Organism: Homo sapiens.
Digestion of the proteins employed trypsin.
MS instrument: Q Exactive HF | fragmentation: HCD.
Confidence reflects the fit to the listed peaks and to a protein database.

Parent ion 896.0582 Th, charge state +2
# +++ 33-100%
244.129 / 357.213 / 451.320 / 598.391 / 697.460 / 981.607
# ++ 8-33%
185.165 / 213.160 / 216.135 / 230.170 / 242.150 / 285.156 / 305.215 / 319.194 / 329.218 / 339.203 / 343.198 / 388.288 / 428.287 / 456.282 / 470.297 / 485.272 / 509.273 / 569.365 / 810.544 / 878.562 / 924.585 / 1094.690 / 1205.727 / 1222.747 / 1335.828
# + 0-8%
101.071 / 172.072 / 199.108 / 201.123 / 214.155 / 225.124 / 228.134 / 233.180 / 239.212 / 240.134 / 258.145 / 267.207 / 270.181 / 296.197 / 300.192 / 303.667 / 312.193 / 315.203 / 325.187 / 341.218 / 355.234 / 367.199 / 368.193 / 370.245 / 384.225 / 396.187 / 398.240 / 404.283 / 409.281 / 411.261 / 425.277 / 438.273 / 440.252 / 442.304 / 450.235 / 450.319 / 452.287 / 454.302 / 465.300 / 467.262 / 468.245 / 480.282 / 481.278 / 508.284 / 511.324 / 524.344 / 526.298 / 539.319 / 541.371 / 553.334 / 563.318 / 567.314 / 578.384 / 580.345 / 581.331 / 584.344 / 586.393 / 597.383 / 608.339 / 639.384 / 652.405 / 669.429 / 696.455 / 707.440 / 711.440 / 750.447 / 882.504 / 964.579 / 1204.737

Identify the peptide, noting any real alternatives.
VISGVLQLGNIVFK[TMTpro]
Conf.: 99%
Could also be: none

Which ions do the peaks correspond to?
451.32: y1; 598.39: y2; 697.46: y3; 810.54: y4; 924.59: y5; 981.61: y6; 1094.69: y7; 1222.75: y8; 1335.83: y9; 213.16: b2; 300.19: b3; 357.21: b4; 456.28: b5; 569.37: b6; 964.58: y6-NH3; 1205.73: y8-NH3; 339.20: b4-H2O; 438.27: b5-H2O; 185.17: a2; 329.22: a4; 428.29: a5; 541.37: a6; 172.07: int GN; 201.12: int IS; 214.16: int LQ-CO; 228.13: int NI; 240.13: int ISG-H2O; 242.15: int LQ; 244.13: int SGV; 258.15: int ISG; 270.18: int GVL; 285.16: int LGN; 341.22: int VLQ; 355.23: int LQL; 384.23: int GNIV; 398.24: int GVLQ; 454.30: int VLQL; 101.07: immonium Q; 305.22: tag ion

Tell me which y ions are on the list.
y1, y2, y3, y4, y5, y6, y7, y8 and y9.

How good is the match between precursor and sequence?
Theoretical m/z 896.0568; mass error +1.6 ppm.

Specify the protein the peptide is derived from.
Myosin-9 (MYH9, P35579), residues 342 to 355.

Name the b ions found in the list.
b2, b3, b4, b5 and b6.